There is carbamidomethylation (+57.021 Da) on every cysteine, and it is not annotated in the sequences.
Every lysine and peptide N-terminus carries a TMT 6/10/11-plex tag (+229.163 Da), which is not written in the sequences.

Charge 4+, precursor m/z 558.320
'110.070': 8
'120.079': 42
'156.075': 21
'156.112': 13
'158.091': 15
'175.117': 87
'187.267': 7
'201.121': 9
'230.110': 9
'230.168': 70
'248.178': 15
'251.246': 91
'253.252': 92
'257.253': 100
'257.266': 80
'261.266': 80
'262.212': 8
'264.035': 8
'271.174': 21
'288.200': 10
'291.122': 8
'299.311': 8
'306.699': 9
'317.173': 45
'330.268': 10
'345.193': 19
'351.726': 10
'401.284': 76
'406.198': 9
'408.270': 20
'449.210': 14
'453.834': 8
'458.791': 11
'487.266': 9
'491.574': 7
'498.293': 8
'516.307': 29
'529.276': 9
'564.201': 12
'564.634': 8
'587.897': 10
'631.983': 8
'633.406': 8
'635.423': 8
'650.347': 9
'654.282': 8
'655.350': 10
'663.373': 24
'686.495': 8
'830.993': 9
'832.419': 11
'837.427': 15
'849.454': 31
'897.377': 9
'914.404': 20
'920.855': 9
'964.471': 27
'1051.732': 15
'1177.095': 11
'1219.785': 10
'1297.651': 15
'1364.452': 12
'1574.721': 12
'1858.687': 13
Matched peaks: 175.117 [y1 +R], 288.200 [y2 +I], 401.284 [y3 +L], 516.307 [y4 +D], 663.373 [y5 +F], 849.454 [y6 +W], 964.471 [y7 +D], 345.193 [b1 +D], 351.726 [b2^2 +K], 408.270 [b3^2 +I], 458.791 [b4^2 +T], 158.091 [y1-17], 271.174 [y2-17], 498.293 [y4-18], 832.419 [y6-17], 1297.651 [y10-17], 564.201 [DWFD internal], 120.079 [immonium F], 230.168 [intact tag]
Suggested sequence: DKITPPRDWFDLIR (0.99)
Modifications: only the fixed ones | Formula: C98[13C]8H166N24[15N]2O26 | Calculated mass: 2229.2676 Da | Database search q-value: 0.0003 | From protein: U3 small nucleolar RNA-associated protein 19 (MGAL_10B074405, A0A8B6CMH0) | Location: 470-483 | Protein's organism: Mytilus galloprovincialis

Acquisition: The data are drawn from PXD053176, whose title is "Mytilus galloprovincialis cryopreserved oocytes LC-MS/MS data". The material is from Mytilus galloprovincialis. Experimental condition: material: oocytes; multiplexed conditions: seawater control, DMSO 1.5 M, ethylene glycol 1.5 M, each cryoprotectant with flash freezing or monitored slow freezing; fraction: 7. The protease used was trypsin. Instrument for these spectra: LTQ Orbitrap Elite.